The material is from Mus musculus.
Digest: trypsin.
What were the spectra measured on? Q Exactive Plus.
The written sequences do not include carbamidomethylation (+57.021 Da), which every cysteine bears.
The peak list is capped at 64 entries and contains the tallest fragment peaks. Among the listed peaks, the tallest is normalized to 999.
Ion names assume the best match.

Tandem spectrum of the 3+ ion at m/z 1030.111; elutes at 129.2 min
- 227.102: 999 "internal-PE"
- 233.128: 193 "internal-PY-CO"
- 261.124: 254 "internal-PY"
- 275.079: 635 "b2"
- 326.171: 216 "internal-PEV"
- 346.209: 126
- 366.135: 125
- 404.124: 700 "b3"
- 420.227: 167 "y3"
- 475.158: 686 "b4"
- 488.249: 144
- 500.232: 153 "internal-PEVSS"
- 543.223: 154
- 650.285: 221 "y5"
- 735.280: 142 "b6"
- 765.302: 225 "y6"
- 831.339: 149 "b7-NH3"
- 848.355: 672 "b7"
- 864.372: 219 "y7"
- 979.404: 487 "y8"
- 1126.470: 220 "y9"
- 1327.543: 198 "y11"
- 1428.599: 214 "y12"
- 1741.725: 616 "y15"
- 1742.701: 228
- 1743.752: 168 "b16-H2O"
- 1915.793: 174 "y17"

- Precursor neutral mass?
  3087.311 Da = 3 × (m/z − 1.00728).

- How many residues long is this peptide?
  A total of 27 residues.

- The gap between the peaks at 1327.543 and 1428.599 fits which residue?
  Observed 101.056, residue mass 101.048, matched to threonine (T).

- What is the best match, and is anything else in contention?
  {"NCEAPYIPEVSSPTDTSNFDVDDDCLK": 0.90}

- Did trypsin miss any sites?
  Zero missed sites.

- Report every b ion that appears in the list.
  b2, b3, b4, b6 and b7.